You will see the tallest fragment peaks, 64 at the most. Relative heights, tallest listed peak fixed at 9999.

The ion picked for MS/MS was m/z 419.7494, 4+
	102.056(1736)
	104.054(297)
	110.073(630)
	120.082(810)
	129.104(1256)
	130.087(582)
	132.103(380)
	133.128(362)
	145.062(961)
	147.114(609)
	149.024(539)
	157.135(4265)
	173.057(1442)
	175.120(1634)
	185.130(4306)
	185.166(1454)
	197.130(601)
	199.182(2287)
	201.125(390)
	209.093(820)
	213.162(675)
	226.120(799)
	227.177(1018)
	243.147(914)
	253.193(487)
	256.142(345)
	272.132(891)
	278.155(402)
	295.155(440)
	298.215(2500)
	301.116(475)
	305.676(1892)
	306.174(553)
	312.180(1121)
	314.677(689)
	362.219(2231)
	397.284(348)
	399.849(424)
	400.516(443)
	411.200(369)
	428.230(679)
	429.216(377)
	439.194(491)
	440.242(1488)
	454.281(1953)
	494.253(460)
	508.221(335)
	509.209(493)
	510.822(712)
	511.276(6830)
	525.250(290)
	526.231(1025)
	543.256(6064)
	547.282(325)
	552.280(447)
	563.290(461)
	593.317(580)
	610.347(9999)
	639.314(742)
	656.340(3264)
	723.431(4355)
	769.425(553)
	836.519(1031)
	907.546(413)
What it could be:
#1 NKGQDLLALIVAQHR (confidence 0.99)
PTMs: none
Molecular formula: C73H126N24O21
Calculated monoisotopic mass: 1674.9529 Da
Share of listed intensity explained: 81%
Backbone bonds with an ion: 12 of 14
From protein: Chromodomain-helicase-DNA-binding protein 1-like (CHD1L, Q86WJ1)
Residues: 792-806
Observed mass: 1674.968 Da
Stretches of unproven order: N1-K2, G3-Q4
Assignments: 110.07 -> imm H; 157.14 -> int LA-CO; 175.12 -> y1+; 185.13 -> int LA; 185.17 -> int IV-CO; 199.18 -> int LL-CO; 213.16 -> int IV; 226.12 -> b2-NH3+; 227.18 -> int LL; 243.15 -> b2+; 256.14 -> y4++; 272.13 -> b5++; 295.16 -> y2-NH3+; 298.22 -> int LLA; 301.12 -> int GQD; 305.68 -> y5++; 312.18 -> y2+; 362.22 -> y6++; 397.28 -> int ALIV; 411.20 -> b4-NH3+; 428.23 -> b4+; 440.24 -> y3+; 454.28 -> y8++; 494.25 -> y4-NH3+; 510.82 -> y9++; 511.28 -> y4+; 525.25 -> b5-H2O+; 526.23 -> b5-NH3+; 543.26 -> b5+; 593.32 -> y5-NH3+; 610.35 -> y5+; 639.31 -> b6-NH3+; 656.34 -> b6+; 723.43 -> y6+; 769.43 -> b7+; 836.52 -> y7+; 907.55 -> y8+

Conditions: Sample origin: Homo sapiens. Experimental condition: extract: whole proteome; method: triplex SILAC (light/medium/heavy), basic reversed-phase fractionation, Q Exactive; silac mix: light lenalidomide 1 uM, medium lenalidomide 10 uM, heavy DMSO; fraction: 01. enzyme=trypsin. MS/MS fragmentation: HCD.